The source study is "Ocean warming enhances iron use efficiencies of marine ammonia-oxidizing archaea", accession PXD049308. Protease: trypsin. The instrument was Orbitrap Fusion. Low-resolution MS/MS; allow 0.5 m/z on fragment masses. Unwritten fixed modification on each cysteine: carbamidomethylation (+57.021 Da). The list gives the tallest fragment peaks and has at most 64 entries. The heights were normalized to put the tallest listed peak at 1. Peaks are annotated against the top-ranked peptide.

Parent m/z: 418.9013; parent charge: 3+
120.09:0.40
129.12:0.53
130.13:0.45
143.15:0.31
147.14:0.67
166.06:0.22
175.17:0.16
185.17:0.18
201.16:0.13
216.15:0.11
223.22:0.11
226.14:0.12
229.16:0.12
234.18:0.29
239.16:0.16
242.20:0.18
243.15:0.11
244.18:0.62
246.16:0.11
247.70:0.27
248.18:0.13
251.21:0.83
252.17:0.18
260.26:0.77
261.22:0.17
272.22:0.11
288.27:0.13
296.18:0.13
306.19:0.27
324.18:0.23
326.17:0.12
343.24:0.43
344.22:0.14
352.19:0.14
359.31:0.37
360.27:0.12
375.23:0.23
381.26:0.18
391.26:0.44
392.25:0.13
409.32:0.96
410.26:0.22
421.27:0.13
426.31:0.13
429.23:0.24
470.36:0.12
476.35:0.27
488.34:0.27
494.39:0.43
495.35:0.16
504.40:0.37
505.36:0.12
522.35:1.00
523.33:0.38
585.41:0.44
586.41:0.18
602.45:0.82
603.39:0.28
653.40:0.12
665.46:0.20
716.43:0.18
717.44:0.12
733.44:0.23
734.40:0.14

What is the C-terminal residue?
Lysine (K)

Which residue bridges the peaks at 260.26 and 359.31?
The separation is 99.05, consistent with valine (V) at residue mass 99.07.

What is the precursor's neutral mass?
(m/z − 1.00728) × 3 = 1253.682 Da.

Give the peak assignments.
y1-H2O at 129.12 | y1 at 147.14 | a2 at 223.22 | y2-H2O at 242.20 | b2 at 251.21 | y2 at 260.26 | b3 at 352.19 | y3 at 359.31 | y3 iso1 at 360.27 | a4 or y10^3+ at 381.26 | b4-H2O at 391.26 | b4-H2O iso1 at 392.25 | b4 at 409.32 | b4 iso1 at 410.26 | y4-H2O at 470.36 | y4 at 488.34 | b5 at 522.35 | b5 iso1 at 523.33 | y5 at 602.45 | y5 iso1 at 603.39 | b6 at 653.40 | y6 at 733.44 | y6 iso1 at 734.40

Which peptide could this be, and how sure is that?
IHTGIMNEVLK
Posterior probability: 0.99

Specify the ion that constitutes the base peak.
m/z 522.35 is b5: the first 5 residues (IHTGI), charge 1+.

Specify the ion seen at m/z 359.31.
Peak at m/z 359.31, assigned y3: the last 3 residues (VLK), charge 1+.

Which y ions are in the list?
y1, y2, y3, y4, y5 and y6.